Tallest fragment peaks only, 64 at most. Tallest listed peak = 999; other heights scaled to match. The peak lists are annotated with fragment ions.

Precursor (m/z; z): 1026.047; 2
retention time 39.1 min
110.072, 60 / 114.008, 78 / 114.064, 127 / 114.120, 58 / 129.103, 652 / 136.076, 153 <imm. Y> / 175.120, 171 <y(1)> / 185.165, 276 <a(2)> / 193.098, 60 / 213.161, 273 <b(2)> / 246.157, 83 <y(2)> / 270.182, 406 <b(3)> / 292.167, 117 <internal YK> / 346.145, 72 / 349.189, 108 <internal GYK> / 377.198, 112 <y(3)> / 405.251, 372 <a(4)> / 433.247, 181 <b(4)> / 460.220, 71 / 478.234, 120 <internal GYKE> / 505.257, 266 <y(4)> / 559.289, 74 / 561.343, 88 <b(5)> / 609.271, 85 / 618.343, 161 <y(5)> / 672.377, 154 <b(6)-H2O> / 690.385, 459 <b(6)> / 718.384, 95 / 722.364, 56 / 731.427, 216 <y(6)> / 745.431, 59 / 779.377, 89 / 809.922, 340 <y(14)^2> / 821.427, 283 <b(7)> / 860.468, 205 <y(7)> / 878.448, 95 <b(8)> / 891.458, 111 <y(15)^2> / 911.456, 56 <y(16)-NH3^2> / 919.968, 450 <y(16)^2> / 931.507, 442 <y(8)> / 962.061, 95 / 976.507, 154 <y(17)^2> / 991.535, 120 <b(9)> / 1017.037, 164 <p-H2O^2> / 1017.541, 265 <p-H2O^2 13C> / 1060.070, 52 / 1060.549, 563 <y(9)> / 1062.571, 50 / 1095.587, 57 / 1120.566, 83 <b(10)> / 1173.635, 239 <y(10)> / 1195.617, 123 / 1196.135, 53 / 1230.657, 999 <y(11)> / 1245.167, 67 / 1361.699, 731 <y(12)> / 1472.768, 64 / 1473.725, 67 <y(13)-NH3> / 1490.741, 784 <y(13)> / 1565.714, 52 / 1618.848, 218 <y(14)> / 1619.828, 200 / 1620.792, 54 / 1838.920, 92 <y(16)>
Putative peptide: VIGYKEMGLEAELIQMAR, confident, 99%
Modifications: none; Chemical formula: C90H151N23O27S2; Explained intensity: 80%; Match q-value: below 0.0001; Protein match: Pyridoxal 5'-phosphate synthase subunit PdxS (pdxS, Q6M115); Residues the ladder does not order: none

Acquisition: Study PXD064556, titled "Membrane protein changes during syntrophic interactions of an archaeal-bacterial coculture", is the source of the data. The study's record names Nitratidesulfovibrio vulgaris str. Hildenborough and Methanococcus maripaludis S2. Experimental condition: material: whole cells; medium: CCMA medium, anaerobic, 37 °C; time: stationary phase. The proteins underwent trypsin digestion. Which instrument and fragmentation? Orbitrap Exploris 480 and HCD.